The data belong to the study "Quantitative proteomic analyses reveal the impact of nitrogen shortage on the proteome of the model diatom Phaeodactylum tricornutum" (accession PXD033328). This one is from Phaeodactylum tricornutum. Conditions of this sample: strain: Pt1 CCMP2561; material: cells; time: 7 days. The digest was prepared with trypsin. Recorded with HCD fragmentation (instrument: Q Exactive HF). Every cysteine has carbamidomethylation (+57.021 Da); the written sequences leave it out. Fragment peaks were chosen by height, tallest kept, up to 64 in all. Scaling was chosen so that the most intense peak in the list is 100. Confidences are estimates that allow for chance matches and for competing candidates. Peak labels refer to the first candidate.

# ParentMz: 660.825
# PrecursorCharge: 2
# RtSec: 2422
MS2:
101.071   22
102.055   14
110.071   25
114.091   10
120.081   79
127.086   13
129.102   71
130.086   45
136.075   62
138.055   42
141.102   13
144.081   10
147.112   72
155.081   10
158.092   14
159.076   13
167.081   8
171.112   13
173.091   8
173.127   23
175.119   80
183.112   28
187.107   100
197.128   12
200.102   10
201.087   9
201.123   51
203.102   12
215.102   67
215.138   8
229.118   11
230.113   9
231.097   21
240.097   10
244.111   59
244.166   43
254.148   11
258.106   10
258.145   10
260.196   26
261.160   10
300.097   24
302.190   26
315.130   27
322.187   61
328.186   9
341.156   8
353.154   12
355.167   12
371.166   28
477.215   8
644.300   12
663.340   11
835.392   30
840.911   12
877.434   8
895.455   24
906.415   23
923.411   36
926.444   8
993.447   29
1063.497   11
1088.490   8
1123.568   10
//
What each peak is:
187.107  a(2)
120.081  immonium F
147.112  y(1)
129.102  y(1)-H2O
215.102  b(2)
130.086  y(1)-NH3
244.166  y(2)
835.392  y(8)
993.447  y(10)
906.415  y(9)
663.340  y(6)
328.186  b(3)
Top candidate: DVISAGDGTNFPK [very strong, 99%]
PTMs: none; Explained intensity: 36%; Protein match: Uncharacterized protein (PTTT1_LOCUS16722, A0A8J9T0Y4); Protein's organism: Phaeodactylum tricornutum; Measured neutral mass: 1319.635 Da